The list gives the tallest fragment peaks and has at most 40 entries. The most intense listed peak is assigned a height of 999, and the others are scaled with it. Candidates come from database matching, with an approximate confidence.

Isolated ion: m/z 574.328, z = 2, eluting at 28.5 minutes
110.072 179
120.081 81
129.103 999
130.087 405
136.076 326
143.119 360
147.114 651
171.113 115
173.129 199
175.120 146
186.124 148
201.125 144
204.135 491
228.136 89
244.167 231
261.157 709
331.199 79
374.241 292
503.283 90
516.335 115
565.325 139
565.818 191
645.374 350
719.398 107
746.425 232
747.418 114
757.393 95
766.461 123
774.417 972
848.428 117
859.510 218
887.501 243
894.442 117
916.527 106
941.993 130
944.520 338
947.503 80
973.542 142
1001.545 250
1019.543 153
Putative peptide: RIFVEELGGK
How sure: 0.99
Modifications: none; Chemical formula: C52H86N14O15; Calculated mass: 1146.6397 Da; Bond coverage: 6 of 9
Peak labels: y1-H2O+ at 129.10, b6+ at 774.42, y3+ at 261.16, y1+ at 147.11, y2+ at 204.14, y1-NH3+ at 130.09, internal-LG-CO at 143.12, b5+ at 645.37, b8+ at 944.52, y4+ at 374.24, b9+ at 1001.55, b7+ at 887.50, a6+ at 746.43, a7+ at 859.51, precursor-NH3++ at 565.82, y2-H2O+ at 186.12, y9-H2O+ at 973.54, precursor-H2O++ at 565.33, b4+ at 516.34, internal-LG at 171.11, a8+ at 916.53, b6-NH3+ at 757.39, y5+ at 503.28, internal-LGG at 228.14, imm F at 120.08

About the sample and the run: The proteins underwent trypsin digestion. Method used for fragmentation: HCD.